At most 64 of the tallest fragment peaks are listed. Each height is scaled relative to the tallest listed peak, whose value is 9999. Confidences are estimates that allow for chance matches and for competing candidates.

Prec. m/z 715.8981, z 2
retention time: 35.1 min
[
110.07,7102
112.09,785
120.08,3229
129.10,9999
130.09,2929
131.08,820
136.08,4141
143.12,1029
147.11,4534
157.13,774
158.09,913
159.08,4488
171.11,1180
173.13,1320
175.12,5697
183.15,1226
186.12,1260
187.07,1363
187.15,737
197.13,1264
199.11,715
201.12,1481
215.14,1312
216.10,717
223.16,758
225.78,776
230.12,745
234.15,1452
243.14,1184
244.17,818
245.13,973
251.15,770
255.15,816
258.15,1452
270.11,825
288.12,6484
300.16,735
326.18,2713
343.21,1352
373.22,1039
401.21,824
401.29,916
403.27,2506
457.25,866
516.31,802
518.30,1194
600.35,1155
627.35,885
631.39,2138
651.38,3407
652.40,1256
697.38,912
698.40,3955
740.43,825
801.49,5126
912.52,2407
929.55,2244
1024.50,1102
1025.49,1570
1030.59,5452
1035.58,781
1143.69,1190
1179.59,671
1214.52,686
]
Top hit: TGELTQGILDAGKK [very strong, 99%]
Chemical formula: C61H107N17O22; Share of listed intensity explained: 43%; Cleavages seen: 9 of 13; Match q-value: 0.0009; Observed mass: 1429.782 Da; Termini: one end was not made by the enzyme; Order not fixed by the main ion series: T1-G2, G7-I8, A11-K13
Fragment ions:
y1+	147.11
y4+	403.27
y5+	518.30
y6+	631.39
y8+	801.49
y9+	929.55
y10+	1030.59
y11+	1143.69
b2+	159.08
b3+	288.12
b4+	401.21
y1-H2O+	129.10
y1-NH3+	130.09
y9-NH3+	912.52
b3-H2O+	270.11
a2+	131.08
GEL internal	300.16

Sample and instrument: Digest: trypsin. The fragments were produced by HCD.